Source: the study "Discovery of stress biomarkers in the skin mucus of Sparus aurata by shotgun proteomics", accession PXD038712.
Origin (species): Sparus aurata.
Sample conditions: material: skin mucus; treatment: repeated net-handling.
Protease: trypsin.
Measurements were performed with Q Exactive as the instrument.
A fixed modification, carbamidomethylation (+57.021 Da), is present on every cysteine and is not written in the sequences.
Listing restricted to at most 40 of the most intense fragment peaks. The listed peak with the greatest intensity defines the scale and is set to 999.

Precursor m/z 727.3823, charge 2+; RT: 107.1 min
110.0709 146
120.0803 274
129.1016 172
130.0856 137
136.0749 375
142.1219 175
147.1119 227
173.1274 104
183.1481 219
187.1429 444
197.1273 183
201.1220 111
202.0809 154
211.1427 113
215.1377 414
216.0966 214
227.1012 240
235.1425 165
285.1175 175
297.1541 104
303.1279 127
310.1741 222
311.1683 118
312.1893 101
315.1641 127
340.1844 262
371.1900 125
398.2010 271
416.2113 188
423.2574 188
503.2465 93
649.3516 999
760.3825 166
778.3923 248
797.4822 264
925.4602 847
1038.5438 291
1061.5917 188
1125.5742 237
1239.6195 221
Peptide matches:
* ITNSLFEPELYK | 0.99
Elemental formula: C68H104N14O21; Theoretical neutral mass: 1452.7500 Da; Bond coverage: 9 of 11; From protein: Proliferation-associated 2G4, b (pa2g4b, A0A671VN43); Residues: 333-344; Protein's organism: Sparus aurata; Measured neutral mass: 1452.750 Da
Fragment assignments:
- 147.1119: y_1
- 310.1741: y_2
- 423.2574: y_3
- 649.3516: y_5
- 778.3923: y_6
- 925.4602: y_7
- 1038.5438: y_8
- 1125.5742: y_9
- 1239.6195: y_10
- 215.1377: b_2
- 416.2113: b_4
- 129.1016: y_1-H2O
- 130.0856: y_1-NH3
- 760.3825: y_6-H2O
- 197.1273: b_2-H2O
- 311.1683: b_3-H2O
- 398.2010: b_4-H2O
- 187.1429: a_2
- 173.1274: internal-SL-CO
- 201.1220: internal-SL
- 202.0809: internal-NS
- 216.0966: internal-TN
- 227.1012: internal-EP
- 285.1175: internal-TNS-H2O
- 297.1541: internal-NSL-H2O
- 303.1279: internal-TNS
- 315.1641: internal-NSL
- 340.1844: internal-PEL
- 503.2465: internal-PELY
- 120.0803: imm. F
- 136.0749: imm. Y